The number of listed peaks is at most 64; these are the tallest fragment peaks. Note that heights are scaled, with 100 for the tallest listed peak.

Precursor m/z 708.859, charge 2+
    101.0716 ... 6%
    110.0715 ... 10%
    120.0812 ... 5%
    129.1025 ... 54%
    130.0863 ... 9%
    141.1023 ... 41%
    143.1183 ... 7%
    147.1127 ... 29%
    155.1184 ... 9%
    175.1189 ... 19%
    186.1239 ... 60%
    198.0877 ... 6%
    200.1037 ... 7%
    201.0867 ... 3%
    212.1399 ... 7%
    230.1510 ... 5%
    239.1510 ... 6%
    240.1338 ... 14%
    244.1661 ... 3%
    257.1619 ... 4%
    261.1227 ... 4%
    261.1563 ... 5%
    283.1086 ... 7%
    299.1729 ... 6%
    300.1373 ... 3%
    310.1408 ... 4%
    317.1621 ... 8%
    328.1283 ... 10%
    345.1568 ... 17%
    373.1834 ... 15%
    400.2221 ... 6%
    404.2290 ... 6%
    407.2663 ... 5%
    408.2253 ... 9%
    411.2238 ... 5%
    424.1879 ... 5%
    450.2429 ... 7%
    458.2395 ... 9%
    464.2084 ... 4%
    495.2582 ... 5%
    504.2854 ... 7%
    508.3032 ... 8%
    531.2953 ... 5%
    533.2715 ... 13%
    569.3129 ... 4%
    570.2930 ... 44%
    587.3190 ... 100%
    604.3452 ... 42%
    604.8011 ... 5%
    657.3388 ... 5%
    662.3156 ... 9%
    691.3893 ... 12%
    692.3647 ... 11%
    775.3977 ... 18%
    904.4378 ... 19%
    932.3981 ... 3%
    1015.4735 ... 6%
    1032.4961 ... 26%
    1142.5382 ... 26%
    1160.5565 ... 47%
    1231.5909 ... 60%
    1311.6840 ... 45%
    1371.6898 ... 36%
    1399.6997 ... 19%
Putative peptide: K[Carbamidomethyl]AQQELEEQTR
Probability correct: 45%
Other candidates: [Carbamidomethyl]-KAQQELEEQTR (40%)
Protein: Moesin (Msn, P26041)
Taxon: Mus musculus
Neutral mass: 1415.703 Da
Interpreted peaks under the best match: Imm-Q (101.0716), y1 (175.1189), b2-H2O (239.1510), b2-NH3 (240.1338), b2 (257.1619), y3 (404.2290), y4 (533.2715), y5 (662.3156), y6 (775.3977), y7 (904.4378), y8-NH3 (1015.4735), y8 (1032.4961), y9-H2O (1142.5382), y9 (1160.5565), y10 (1231.5909)

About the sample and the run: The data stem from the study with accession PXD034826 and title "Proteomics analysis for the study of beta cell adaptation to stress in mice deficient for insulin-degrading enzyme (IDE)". Material from Mus musculus was analysed. Sample details: strain: NOD; material: pancreatic islets. The digesting enzyme was trypsin. Instrument = timsTOF. Fragment m/z values are singly charged equivalents where a charge could be assigned, and as recorded otherwise.